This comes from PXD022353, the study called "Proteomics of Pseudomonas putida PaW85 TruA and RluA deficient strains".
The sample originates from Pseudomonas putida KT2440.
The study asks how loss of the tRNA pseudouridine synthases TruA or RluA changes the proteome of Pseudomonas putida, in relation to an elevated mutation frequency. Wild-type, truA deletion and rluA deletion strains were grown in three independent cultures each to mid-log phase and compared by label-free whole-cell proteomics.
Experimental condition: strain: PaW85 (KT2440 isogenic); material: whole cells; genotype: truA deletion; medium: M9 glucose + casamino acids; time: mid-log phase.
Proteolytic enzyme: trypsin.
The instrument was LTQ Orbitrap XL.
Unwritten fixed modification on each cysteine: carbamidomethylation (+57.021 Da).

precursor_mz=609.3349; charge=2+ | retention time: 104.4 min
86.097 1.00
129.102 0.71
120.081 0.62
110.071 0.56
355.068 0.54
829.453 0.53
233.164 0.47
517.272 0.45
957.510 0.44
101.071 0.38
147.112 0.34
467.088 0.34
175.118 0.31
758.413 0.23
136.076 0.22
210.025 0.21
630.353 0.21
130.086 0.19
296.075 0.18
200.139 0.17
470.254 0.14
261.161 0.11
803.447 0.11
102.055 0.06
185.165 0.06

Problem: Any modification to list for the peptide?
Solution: No modifications to list.

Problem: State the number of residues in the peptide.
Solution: It contains 11 residues.

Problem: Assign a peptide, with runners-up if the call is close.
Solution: LFQAQLGTSPR
Assignment confidence: 99%
Alternative assignments: nothing close

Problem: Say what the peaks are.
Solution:
* 86.097 = imm(L/I)
* 120.081 = imm(F)
* 829.453 = y8
* 233.164 = a2
* 517.272 = y5
* 957.510 = y9
* 101.071 = imm(Q)
* 175.118 = y1
* 758.413 = b7
* 630.353 = y6
* 470.254 = y9-H2O++
* 261.161 = b2

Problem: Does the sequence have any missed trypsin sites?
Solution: Zero missed sites.